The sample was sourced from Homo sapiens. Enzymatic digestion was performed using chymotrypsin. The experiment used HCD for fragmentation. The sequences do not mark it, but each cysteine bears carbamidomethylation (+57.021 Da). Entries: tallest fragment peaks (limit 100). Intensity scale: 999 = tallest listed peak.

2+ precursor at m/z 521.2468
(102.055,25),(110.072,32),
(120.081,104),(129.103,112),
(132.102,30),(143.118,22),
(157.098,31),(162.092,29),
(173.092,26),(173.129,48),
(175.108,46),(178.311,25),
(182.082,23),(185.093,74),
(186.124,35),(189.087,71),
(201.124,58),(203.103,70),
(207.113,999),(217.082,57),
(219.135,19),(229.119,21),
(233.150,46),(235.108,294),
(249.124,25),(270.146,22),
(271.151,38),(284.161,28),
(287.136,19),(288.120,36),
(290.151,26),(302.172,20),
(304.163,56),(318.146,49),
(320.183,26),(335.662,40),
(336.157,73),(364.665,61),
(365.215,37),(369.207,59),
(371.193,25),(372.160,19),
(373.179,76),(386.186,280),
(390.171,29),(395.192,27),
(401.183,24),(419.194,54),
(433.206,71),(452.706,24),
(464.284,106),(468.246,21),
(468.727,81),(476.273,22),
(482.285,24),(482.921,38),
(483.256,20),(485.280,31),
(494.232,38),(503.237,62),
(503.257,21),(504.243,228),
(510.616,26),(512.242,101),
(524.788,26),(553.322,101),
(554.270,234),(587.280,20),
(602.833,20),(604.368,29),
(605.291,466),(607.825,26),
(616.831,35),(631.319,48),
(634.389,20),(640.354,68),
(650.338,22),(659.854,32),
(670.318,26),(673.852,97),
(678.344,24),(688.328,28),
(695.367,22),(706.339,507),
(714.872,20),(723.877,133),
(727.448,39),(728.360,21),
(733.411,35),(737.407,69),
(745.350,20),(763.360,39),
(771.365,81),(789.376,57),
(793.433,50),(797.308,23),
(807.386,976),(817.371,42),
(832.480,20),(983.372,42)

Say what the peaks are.
304.163,y2
433.206,y3
504.243,y4
605.291,y5
706.339,y6
807.386,y7
235.108,b2
336.157,b3
287.136,y2-NH3
587.280,y5-H2O
688.328,y6-H2O
789.376,y7-H2O
395.192,y7-H2O++
468.727,y8-H2O++
318.146,b3-H2O
419.194,b4-H2O
207.113,a2
512.242,parent-H2O++
173.092,internal TA
175.108,internal TT-CO
185.093,internal TT-H2O
203.103,internal TT
249.124,internal FT
102.055,imm(E)
120.081,imm(F)

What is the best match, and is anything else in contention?
SFTTTAERE, 99%

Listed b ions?
b2 and b3.

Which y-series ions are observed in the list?
y2, y3, y4, y5, y6 and y7.

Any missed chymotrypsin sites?
Missed after F2; count 1.

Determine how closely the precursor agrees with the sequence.
theoretical_mz=521.2460; error=+1.5 ppm.